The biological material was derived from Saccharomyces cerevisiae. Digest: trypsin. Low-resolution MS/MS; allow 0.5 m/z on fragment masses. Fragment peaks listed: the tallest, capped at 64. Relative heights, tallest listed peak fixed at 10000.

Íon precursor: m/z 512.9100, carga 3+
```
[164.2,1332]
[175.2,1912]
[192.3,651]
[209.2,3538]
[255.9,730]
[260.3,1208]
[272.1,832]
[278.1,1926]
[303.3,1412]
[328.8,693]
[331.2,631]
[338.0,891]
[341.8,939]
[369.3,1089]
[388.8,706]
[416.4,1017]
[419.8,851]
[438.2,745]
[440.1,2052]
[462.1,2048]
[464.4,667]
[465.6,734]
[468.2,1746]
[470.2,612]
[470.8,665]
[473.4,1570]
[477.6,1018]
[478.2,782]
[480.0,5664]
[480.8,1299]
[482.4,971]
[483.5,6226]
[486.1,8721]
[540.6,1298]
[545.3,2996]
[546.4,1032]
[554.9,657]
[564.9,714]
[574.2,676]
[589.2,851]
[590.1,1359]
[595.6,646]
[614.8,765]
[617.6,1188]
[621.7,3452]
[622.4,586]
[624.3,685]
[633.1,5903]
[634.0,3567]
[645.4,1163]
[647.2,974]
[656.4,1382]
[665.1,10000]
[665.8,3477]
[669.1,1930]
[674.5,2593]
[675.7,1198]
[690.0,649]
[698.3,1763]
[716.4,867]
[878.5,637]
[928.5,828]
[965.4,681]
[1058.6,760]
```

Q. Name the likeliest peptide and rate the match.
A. AHSM(ox)ESGFEELKR
Reliability: firm

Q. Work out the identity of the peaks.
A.
175.2 y1
303.3 y2
416.4 y3
545.3 y4
674.5 y5
338.0 y5++
878.5 y7
440.1 y7++
483.5 y8++
621.7 y10++
665.1 y11++
209.2 b2
716.4 b7
698.3 b7-H2O
546.4 y4 M+1
675.7 y5 M+1